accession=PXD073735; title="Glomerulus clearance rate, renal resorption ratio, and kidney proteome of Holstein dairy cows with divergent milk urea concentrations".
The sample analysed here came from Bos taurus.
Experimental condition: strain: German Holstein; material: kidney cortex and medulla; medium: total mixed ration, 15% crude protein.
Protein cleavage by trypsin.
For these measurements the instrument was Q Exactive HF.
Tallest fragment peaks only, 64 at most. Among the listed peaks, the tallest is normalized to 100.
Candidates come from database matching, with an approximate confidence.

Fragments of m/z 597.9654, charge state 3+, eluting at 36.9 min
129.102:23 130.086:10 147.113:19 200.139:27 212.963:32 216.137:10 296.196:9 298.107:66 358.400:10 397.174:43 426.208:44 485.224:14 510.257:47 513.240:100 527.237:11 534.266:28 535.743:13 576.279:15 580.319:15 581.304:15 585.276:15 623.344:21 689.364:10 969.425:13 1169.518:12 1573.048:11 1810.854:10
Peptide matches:
1. KSEHATEGETVILVC[Trioxidation]K (good, 90%)
Monoisotopic mass: 1790.8720 Da
Mass error: +1.3 ppm
Intensity explained: 51%
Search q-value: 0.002
From protein: Basigin (BSG, A0AAA9SSZ2)
Residues: 161-176
Neutral mass: 1790.874 Da
Assigned peaks:
129.102 → y1-H2O
130.086 → y1-NH3
147.113 → y1
216.137 → b2
298.107 → y2
397.174 → y3
485.224 → b9++
510.257 → y4
527.237 → b10-NH3++
535.743 → b10++
576.279 → b11-H2O++
585.276 → b11++
623.344 → y5
689.364 → b13-H2O++
969.425 → b9